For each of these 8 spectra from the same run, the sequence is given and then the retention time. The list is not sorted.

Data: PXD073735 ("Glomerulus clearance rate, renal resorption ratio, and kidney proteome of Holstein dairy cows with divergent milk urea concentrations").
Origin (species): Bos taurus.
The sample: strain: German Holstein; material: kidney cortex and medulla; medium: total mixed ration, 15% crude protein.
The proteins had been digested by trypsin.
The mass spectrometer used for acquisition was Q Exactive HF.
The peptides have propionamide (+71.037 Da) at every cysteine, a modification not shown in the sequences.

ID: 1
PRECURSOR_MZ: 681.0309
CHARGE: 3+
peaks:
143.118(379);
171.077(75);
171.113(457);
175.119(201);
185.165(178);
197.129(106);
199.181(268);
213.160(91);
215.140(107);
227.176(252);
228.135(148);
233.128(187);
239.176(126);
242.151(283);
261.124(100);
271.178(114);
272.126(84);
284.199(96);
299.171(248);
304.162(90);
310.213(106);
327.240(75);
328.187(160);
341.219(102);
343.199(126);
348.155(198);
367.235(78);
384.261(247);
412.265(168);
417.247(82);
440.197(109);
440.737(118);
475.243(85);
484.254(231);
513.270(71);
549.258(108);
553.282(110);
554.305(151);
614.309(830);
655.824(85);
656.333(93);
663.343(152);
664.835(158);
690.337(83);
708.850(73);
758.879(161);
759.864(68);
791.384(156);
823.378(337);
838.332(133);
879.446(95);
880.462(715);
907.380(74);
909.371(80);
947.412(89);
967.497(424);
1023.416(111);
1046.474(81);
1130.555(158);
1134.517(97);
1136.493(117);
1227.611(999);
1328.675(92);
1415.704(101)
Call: GLLGALTSTPYSPTQHLER
Conf.: confident, 99%
Fragment assignments: {"143.118": "a2", "171.113": "b2", "175.119": "y1", "197.129": "int(LT-H2O)", "199.181": "int(LL-CO)", "215.140": "int(LT)", "227.176": "int(LL)", "233.128": "int(PY-CO)", "242.151": "int(LGA)", "261.124": "int(PY)", "284.199": "b3", "304.162": "y2", "341.219": "b4", "343.199": "int(GALT)", "348.155": "int(PYS)", "417.247": "y3", "440.737": "y7(2+)", "475.243": "y8-H2O(2+)", "484.254": "y8(2+)", "554.305": "y4", "614.309": "y10(2+)", "655.824": "y11-H2O(2+)", "664.835": "y11(2+)", "758.879": "y13(2+)", "879.446": "y16(2+)", "880.462": "y7", "967.497": "y8", "1130.555": "y9", "1227.611": "y10", "1328.675": "y11", "1415.704": "y12"}
tR = 64.8 min

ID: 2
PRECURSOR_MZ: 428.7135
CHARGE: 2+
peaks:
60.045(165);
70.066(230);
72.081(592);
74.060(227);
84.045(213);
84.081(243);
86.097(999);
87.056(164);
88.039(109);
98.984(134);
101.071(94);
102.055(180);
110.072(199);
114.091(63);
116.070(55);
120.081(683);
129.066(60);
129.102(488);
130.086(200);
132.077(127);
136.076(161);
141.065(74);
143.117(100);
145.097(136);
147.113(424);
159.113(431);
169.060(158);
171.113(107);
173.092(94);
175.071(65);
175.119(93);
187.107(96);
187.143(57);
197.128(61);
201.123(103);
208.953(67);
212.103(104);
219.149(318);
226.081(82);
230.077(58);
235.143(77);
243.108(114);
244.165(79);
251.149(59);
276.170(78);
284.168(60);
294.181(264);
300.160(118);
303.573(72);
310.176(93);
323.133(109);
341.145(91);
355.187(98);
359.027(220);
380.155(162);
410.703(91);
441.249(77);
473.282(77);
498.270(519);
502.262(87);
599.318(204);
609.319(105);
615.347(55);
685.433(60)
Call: EGATGFFK
Conf.: confident, 99%
Fragment assignments: {"74.060": "immonium T", "84.045": "immonium E-H2O", "84.081": "immonium K-NH3", "102.055": "a1", "120.081": "immonium F", "129.102": "y1-H2O", "130.086": "y1-NH3", "147.113": "y1", "169.060": "b2-H2O", "276.170": "y2-H2O", "294.181": "y2", "300.160": "y5(2+)", "341.145": "b4-H2O", "355.187": "y7-H2O(2+)", "441.249": "y3", "498.270": "y4", "599.318": "y5"}
tR = 40.9 min

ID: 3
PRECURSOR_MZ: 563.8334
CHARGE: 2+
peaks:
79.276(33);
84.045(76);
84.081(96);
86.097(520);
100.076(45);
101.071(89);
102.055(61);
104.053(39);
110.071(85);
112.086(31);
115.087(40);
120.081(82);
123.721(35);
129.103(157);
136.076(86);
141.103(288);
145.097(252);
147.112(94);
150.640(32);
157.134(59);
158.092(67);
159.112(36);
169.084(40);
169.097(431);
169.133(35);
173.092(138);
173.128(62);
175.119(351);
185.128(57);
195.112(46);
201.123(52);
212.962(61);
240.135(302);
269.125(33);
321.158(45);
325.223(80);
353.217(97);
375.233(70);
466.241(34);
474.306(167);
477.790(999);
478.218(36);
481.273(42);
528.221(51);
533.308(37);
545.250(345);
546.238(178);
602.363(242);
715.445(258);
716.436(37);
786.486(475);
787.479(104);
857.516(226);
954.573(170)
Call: TAPAALQVTVR
Conf.: confident, 99%
Fragment assignments: {"84.045": "immonium Q-NH3", "86.097": "immonium L/I", "101.071": "immonium Q", "112.086": "immonium R-NH3", "141.103": "int(AP-CO)", "145.097": "a2", "157.134": "int(AL-CO)", "158.092": "y1-NH3", "169.097": "int(AP)", "173.092": "b2", "173.128": "int(VT-CO)", "175.119": "y1", "185.128": "int(AL)", "201.123": "int(VT)", "240.135": "int(APA)", "353.217": "int(PAAL)", "375.233": "y3", "474.306": "y4", "477.790": "y9(2+)", "602.363": "y5", "715.445": "y6", "786.486": "y7", "857.516": "y8", "954.573": "y9"}
tR = 39.7 min

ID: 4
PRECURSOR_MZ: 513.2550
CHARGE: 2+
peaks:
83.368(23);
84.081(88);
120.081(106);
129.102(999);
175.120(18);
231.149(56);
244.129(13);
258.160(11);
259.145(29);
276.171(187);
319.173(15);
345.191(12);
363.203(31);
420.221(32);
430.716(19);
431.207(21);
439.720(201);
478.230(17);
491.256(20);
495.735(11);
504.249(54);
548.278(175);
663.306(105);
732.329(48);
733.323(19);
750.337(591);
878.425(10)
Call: FKSDGATSGR
Conf.: confident, 99%
Fragment assignments: {"84.081": "immonium K-NH3", "120.081": "immonium F", "175.120": "y1", "258.160": "b2-H2O", "259.145": "b2-NH3", "276.171": "b2", "319.173": "y3", "345.191": "b3-H2O", "363.203": "b3", "420.221": "y4", "430.716": "y9-H2O(2+)", "431.207": "y9-NH3(2+)", "439.720": "y9(2+)", "478.230": "b4", "491.256": "y5", "504.249": "precursor-H2O(2+)", "548.278": "y6", "663.306": "y7", "732.329": "y8-H2O", "750.337": "y8", "878.425": "y9"}
tR = 8.8 min

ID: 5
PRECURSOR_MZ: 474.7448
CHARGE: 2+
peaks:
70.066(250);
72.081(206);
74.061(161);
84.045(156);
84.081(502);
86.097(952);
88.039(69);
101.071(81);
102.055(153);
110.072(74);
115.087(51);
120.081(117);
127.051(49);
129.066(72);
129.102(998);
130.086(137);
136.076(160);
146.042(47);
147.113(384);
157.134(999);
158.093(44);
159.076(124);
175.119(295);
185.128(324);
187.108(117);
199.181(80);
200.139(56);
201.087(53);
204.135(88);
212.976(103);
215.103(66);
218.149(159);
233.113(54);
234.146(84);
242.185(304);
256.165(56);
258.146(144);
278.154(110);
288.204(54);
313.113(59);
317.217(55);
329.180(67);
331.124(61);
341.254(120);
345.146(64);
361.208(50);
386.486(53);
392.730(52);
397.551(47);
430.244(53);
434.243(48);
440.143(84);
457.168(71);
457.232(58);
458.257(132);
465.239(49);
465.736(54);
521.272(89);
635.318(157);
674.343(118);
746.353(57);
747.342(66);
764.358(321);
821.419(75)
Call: ALENSGVMK
Conf.: confident, 99%
Fragment assignments: {"72.081": "immonium V", "84.045": "immonium E-H2O", "84.081": "immonium K-NH3", "86.097": "immonium L/I", "102.055": "immonium E", "129.102": "y1-H2O", "130.086": "y1-NH3", "147.113": "y1", "157.134": "a2", "185.128": "b2", "278.154": "y2", "313.113": "int(ENS-H2O)", "331.124": "int(ENS)", "434.243": "y4", "465.736": "precursor-H2O(2+)", "521.272": "y5", "635.318": "y6", "746.353": "y7-H2O", "764.358": "y7"}
tR = 23.1 min

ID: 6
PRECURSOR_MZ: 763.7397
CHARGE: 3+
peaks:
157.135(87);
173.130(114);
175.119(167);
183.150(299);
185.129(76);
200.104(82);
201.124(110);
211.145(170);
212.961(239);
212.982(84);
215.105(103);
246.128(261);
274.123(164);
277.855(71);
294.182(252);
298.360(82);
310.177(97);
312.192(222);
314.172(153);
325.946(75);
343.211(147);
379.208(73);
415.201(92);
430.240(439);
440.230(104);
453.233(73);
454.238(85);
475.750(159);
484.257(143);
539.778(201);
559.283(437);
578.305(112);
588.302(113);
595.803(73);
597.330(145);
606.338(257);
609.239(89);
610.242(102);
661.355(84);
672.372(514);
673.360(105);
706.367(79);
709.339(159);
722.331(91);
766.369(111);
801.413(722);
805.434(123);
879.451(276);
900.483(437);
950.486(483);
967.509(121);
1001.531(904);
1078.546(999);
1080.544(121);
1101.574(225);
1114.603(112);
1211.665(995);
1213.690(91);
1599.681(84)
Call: CVVQHAGLAQPLTVELESPAR
Conf.: confident, 99%
Fragment assignments: {"157.135": "int(LA-CO)", "173.130": "int(TV-CO)", "175.119": "y1", "183.150": "int(PL-CO)", "185.129": "int(LA)", "200.104": "int(AQ)", "201.124": "int(TV)", "211.145": "int(PL)", "246.128": "a2", "274.123": "b2", "294.182": "int(PLT-H2O)", "312.192": "int(PLT)", "343.211": "y3", "379.208": "int(HAGL)", "430.240": "y4", "440.230": "b8(2+)", "475.750": "b9(2+)", "539.778": "b10(2+)", "559.283": "y5", "588.302": "b11(2+)", "597.330": "y11-H2O(2+)", "606.338": "y11(2+)", "661.355": "y12-H2O(2+)", "672.372": "y6", "709.339": "b6", "766.369": "b7", "801.413": "y7", "879.451": "b8", "900.483": "y8", "950.486": "b9", "1001.531": "y9", "1078.546": "b10", "1114.603": "y10", "1211.665": "y11"}
tR = 56.9 min

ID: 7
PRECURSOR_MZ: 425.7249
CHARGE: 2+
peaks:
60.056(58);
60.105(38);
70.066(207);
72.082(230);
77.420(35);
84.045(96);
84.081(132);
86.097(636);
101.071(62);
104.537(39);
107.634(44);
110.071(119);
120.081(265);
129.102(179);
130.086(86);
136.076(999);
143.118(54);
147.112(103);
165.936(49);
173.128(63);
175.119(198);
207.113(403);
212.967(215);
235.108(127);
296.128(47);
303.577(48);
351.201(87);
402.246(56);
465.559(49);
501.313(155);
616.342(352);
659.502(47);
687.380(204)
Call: YADVNLR
Conf.: confident, 99%
Fragment assignments: {"72.082": "immonium V", "86.097": "immonium L/I", "136.076": "immonium Y", "175.119": "y1", "207.113": "a2", "235.108": "b2", "402.246": "y3", "501.313": "y4", "616.342": "y5", "687.380": "y6"}
tR = 28.5 min

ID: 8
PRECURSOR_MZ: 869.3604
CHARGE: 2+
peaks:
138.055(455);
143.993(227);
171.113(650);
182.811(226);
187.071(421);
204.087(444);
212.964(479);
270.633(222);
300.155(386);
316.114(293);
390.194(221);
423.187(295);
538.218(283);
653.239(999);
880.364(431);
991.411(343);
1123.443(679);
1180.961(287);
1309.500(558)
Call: LGEEGEDQNLDDM[Oxidation]EK
Conf.: confident, 99%
Fragment assignments: {"171.113": "b2", "187.071": "int(GE)", "300.155": "b3", "316.114": "int(GEE)", "423.187": "y3", "538.218": "y4", "653.239": "y5", "880.364": "y7", "991.411": "y8-NH3", "1123.443": "y9", "1309.500": "y11"}
tR = 30.2 min